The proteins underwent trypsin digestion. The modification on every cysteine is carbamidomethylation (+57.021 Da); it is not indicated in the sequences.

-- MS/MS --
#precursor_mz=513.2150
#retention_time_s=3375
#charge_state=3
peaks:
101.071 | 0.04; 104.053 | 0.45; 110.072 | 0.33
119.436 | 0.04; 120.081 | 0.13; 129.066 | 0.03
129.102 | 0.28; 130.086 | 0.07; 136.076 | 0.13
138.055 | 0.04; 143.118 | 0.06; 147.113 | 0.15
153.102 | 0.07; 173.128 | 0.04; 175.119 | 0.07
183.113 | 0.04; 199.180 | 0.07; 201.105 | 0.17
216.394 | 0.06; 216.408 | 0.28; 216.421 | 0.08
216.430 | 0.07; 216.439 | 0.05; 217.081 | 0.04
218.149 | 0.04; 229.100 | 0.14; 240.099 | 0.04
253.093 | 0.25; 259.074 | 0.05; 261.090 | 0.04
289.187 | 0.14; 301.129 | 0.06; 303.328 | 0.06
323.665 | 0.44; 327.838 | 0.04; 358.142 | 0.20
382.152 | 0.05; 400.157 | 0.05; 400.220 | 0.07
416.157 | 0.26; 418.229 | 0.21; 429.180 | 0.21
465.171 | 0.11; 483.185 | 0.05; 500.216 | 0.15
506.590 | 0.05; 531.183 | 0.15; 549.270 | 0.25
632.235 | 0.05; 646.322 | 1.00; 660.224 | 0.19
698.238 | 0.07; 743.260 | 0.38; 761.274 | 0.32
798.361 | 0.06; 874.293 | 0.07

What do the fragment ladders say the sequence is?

The neutral mass of the precursor (m/z 513.2150, 3+) is 1536.623 Da.

y ions: C-terminus first, starting mass water plus a proton (19.018):
y1 147.113: +128.095 = K
y2 218.149: +71.036 = A
y3 289.187: +71.038 = A
y4 418.229: +129.042 = E
y5 549.270: +131.041 = M
y6 646.322: +97.052 = P
MH+ - last y ion: 891.31 = a gap of unknown composition

The b-ion series, read from the N-terminus, with a start of 1.007 (one proton):
b? 416.157: +415.150 = a gap of unknown composition
b? 531.183: +115.026 = D
b? 660.224: +129.041 = E
b? 761.274: +101.050 = T

From b 761.274, y 646.322 and the neutral mass: 131.04 = M

So far the sequence reads [gap 415.150]DETMPMEAAK, with masses in place of the unread parts.

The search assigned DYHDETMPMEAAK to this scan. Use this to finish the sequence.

DYH weighs 415.149, for the gap of 415.150.
Peptide mass: 1536.622 Da (calculated).

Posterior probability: 99%
Ions assigned: 147.113 y1; 218.149 y2; 289.187 y3; 418.229 y4; 549.270 y5; 646.322 y6; 323.665 y6^2+; 416.157 b3; 531.183 b4; 660.224 b5; 761.274 b6; 129.102 y1-H2O; 130.086 y1-NH3; 400.220 y4-H2O; 201.105 y4-NH3^2+; 743.260 b6-H2O; 632.235 a5; 229.100 MP internal; 253.093 HD internal; 261.090 ME internal; 301.129 YH internal; 358.142 PME internal; 429.180 PMEA internal; 483.185 HDET internal; 500.216 PMEAA internal; 104.053 immonium M; 110.072 immonium H; 136.076 immonium Y